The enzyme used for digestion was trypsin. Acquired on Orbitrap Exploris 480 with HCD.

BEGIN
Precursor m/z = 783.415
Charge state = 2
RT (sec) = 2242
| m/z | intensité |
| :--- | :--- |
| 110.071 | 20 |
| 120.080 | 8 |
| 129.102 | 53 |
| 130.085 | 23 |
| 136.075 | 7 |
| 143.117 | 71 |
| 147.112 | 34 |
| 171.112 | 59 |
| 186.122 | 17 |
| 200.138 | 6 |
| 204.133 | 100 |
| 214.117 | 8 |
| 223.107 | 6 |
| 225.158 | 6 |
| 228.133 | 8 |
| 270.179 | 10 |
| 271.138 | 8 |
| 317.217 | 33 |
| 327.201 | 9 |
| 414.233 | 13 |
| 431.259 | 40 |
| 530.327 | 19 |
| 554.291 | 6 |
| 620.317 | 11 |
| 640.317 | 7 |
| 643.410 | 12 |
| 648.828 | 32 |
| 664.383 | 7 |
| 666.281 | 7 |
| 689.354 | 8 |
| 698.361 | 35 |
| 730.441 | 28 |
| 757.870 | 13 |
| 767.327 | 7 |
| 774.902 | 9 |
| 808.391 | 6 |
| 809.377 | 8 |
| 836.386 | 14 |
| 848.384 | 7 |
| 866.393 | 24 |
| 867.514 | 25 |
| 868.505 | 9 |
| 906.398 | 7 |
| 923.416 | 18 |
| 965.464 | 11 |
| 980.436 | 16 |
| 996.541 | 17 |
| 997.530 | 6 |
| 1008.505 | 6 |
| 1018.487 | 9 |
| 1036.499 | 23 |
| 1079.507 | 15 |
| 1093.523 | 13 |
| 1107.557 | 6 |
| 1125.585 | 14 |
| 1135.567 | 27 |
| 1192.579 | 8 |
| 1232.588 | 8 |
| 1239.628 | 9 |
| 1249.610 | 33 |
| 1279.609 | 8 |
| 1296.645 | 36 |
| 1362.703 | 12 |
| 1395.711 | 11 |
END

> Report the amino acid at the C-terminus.
Lysine, written K.

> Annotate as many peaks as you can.
110.071: H immonium
129.102: y1-H2O
130.085: y1-NH3
143.117: a2
147.112: y1
171.112: b2
186.122: y2-H2O
200.138: int(NI-CO)
204.133: y2
214.117: int(VN)
228.133: int(NI)
270.179: b3
271.138: int(VGN)
317.217: y3
327.201: b4
414.233: y4-NH3
431.259: y4
530.327: y5
554.291: y10-H2O^2
620.317: y11^2
640.317: y12-NH3^2
643.410: y6
648.828: y12^2
689.354: y13-H2O^2
698.361: y13^2
730.441: y7
774.902: p-NH3^2
808.391: a8
836.386: b8
906.398: b9-NH3
923.416: b9
996.541: y9
1008.505: a10
1018.487: b10-H2O
1036.499: b10
1125.585: y10
1135.567: b11
1232.588: b12-NH3
1239.628: y11
1249.610: b12
1279.609: y12-NH3
1296.645: y12
1362.703: b13
1395.711: y13

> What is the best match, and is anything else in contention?
1) GIVGNEEHSLVNIGK, confident, 99%

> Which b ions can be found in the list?
b2, b3, b4, b8, b9, b10, b11, b12 and b13.

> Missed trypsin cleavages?
Zero.

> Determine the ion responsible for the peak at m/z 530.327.
The signal at m/z 530.327 is annotated y5: the last 5 residues (VNIGK), charge 1+.